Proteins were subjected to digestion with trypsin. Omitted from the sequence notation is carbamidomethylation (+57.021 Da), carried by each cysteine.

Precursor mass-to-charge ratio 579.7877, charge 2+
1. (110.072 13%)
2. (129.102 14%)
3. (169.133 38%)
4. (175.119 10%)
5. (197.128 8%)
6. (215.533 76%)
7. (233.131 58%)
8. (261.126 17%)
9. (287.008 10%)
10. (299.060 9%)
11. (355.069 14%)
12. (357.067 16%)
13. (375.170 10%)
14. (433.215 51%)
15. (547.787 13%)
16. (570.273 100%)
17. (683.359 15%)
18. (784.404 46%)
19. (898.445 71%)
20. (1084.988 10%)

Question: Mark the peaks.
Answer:
ion	m/z
y1 +R	175.119
y4 +SGN	433.215
y5 +H	570.273
y6 +L	683.359
y7 +T	784.404
y8 +N	898.445
b2 +M[Oxidation]L	261.126
b3 +N	375.170
b2-64	197.128
a2	233.131
parent-64^2+	547.787
H immonium	110.072

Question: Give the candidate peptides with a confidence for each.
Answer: M[Oxidation]LNTLHSGNR
Confidence: almost certain, 99%
Alternative assignments: nothing close

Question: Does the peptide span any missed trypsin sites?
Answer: No, none.